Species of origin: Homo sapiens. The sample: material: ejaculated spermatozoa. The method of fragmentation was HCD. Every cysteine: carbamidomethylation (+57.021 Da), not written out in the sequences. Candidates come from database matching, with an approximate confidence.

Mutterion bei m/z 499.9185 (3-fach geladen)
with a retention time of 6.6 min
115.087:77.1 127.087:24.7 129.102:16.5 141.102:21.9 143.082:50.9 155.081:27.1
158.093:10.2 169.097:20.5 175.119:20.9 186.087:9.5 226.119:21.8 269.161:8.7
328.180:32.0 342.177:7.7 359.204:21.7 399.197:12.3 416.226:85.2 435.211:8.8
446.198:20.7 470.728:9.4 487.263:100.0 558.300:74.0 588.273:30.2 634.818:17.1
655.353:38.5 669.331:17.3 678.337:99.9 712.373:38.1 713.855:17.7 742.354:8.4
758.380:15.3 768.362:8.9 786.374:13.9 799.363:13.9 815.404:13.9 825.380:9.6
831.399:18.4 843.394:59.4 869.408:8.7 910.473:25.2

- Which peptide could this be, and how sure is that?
  AASSRDPTGPAAGPSR
Reliability: almost certain, 99%

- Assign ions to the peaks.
  115.087 a2+, 127.087 internal GP-CO, 141.102 internal PA-CO, 143.082 b2+, 155.081 internal GP, 158.093 y1-NH3+, 169.097 internal PA, 175.119 y1+, 226.119 internal GPA, 328.180 y7++, 342.177 y3-NH3+, 359.204 y3+, 399.197 y4-NH3+, 416.226 y4+, 446.198 internal SSRD, 470.728 b10++, 487.263 y5+, 558.300 y6+, 588.273 b6+, 634.818 y13++, 655.353 y7+, 669.331 y14-H2O++, 678.337 y14++, 712.373 y8+, 713.855 y15++, 758.380 a8+, 768.362 b8-H2O+, 786.374 b8+, 815.404 a9+, 825.380 b9-H2O+, 843.394 b9+, 910.473 y10+